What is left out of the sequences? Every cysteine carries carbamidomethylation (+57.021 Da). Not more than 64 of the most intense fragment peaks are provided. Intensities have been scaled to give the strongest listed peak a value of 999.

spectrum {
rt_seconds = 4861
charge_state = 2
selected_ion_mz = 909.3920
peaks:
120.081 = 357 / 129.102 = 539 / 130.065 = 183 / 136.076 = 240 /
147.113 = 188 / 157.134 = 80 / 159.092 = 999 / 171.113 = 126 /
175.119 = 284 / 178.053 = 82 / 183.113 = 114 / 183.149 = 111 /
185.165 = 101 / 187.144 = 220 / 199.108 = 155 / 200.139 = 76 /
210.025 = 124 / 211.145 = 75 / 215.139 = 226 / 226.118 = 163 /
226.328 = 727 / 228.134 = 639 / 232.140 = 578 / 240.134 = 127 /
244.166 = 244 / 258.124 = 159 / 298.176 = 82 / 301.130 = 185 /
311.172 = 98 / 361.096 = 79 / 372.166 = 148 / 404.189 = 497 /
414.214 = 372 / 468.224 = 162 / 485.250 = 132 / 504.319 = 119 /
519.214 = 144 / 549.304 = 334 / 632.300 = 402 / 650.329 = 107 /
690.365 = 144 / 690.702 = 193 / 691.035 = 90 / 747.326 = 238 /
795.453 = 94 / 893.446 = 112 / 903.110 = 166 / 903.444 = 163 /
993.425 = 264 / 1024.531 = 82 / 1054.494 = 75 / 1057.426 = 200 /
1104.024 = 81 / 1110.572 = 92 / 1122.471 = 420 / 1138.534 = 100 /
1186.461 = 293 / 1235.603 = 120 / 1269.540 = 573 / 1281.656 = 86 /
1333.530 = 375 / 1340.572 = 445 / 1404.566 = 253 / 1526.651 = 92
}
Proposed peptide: LNWAFEM(ox)YDLDGDGR
Confidence in the match: 99%
Alternatives: nothing close
Mods: oxidation on M7; Molecular formula: C80H112N20O27S; Bond coverage: 11 of 14; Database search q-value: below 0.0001
Identified fragments: [(159.09, "imm. W"), (228.13, "b2"), (232.14, "y2"), (1269.54, "y11-CH4SO"), (404.19, "y4"), (1340.57, "y12-CH4SO"), (1122.47, "y10-CH4SO"), (632.30, "y6"), (1333.53, "y11"), (414.21, "b3"), (120.08, "imm. F"), (1186.46, "y10"), (175.12, "y1"), (993.43, "y9-CH4SO"), (1404.57, "y12"), (136.08, "imm. Y"), (747.33, "y7"), (1057.43, "y9"), (301.13, "internal-NW"), (468.22, "b4-NH3"), (258.12, "internal-WA"), (372.17, "internal-NWA"), (519.21, "y5"), (485.25, "b4"), (1526.65, "y13-CH4SO"), (200.14, "a2")]

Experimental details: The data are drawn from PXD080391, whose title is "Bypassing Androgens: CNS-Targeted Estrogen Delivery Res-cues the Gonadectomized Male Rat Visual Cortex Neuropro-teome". This one is from Rattus norvegicus. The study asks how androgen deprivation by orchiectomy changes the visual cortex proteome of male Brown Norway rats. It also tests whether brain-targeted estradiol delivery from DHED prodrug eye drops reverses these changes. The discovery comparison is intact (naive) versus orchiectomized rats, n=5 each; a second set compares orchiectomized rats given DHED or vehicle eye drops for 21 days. Digestion enzyme: trypsin. For these measurements the instrument was Orbitrap Exploris 480.